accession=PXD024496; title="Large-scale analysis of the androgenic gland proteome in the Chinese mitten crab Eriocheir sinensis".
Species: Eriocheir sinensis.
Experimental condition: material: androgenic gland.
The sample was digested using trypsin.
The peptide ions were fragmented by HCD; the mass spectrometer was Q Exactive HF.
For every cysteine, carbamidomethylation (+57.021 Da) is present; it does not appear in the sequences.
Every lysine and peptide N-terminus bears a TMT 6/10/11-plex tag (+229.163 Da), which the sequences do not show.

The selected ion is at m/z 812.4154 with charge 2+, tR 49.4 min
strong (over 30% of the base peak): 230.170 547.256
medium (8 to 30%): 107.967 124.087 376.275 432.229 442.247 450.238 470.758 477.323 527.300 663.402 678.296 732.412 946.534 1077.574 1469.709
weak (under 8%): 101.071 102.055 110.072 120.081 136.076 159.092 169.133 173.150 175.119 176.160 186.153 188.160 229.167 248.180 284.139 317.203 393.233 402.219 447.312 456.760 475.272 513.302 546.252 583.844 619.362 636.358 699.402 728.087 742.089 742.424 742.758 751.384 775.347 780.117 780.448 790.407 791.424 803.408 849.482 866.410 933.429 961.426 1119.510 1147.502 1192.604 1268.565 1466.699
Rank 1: SDN(+0.98)MPWWTK
Chance of being right: 99%
PTMs: deamidation on N3 | Molecular formula: C69[13C]8H112N14[15N]2O20S | Calculated mass: 1622.8169 Da | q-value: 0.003 | Protein match: Elongation factor 1-alpha (A0A2D1N515) | Position in protein: 205-213 | Observed mass: 1622.816 Da | Order not shown by the fragments: none
Assigned peaks: 376.275 y1, 477.323 y2, 663.402 y3, 849.482 y4, 946.534 y5, 1077.574 y6, 1192.604 y7, 317.203 b1, 432.229 b2, 547.256 b3, 678.296 b4, 775.347 b5, 961.426 b6, 1147.502 b7, 933.429 a6, 1119.510 a7, 803.408 parent-H2O(2+), 284.139 int PW, 159.092 imm W, 230.170 whole tag